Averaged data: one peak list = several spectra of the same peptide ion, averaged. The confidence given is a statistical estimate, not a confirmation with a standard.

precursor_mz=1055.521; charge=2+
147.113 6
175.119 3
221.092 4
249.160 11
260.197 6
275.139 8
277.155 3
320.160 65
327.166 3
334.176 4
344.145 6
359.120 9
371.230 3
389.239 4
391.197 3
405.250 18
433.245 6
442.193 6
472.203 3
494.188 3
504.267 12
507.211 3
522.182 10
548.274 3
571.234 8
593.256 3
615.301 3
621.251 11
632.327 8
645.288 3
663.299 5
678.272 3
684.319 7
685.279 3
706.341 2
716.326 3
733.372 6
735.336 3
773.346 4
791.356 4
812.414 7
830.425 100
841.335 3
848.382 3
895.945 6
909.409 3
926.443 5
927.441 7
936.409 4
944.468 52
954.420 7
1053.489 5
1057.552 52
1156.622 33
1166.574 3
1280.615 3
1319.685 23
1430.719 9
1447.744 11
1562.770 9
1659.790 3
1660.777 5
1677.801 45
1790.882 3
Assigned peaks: y1 147.113, internal GY 221.092, internal YI-CO 249.160, y2 260.197, internal YI 277.155, b3 320.160, internal PTQ 327.166, internal GYI 334.176, internal IN(deam)D 344.145, internal N(deam)DQ 359.120, y3-H2O 371.230, y3 389.239, internal QYV 391.197, a4 405.250, b4 433.245, internal PTQD 442.193, internal IN(deam)DQ 472.203, y4 504.267, internal YIN(deam)D 507.211, internal N(deam)DQY 522.182, b5 548.274, internal PTQDE 571.234, y5-NH3 615.301, y5 632.327, b6-H2O 645.288, b6 663.299, internal PTQDEL 684.319, y6 733.372, b7-H2O 773.346, b7 791.356, y7-H2O 812.414, y7 830.425, y15^2 895.945, y8-NH3 927.441, b8-H2O 936.409, y8 944.468, b8 954.420, b9 1053.489, y9 1057.552, y10 1156.622, b10 1166.574, b11 1280.615, y11 1319.685, y12-NH3 1430.719, y12 1447.744, y13 1562.770, y14-H2O 1659.790, y14-NH3 1660.777, y14 1677.801, y15 1790.882
Top candidate: VGYIN(deam)DQYVLNPTQDELK, high, 99%
Modifications: deamidation on N5
Calculated mass: 2109.0266 Da
Intensity explained: 92%
Organism: Escherichia coli

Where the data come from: The biological material was derived from Escherichia coli. The experiment used HCD for fragmentation.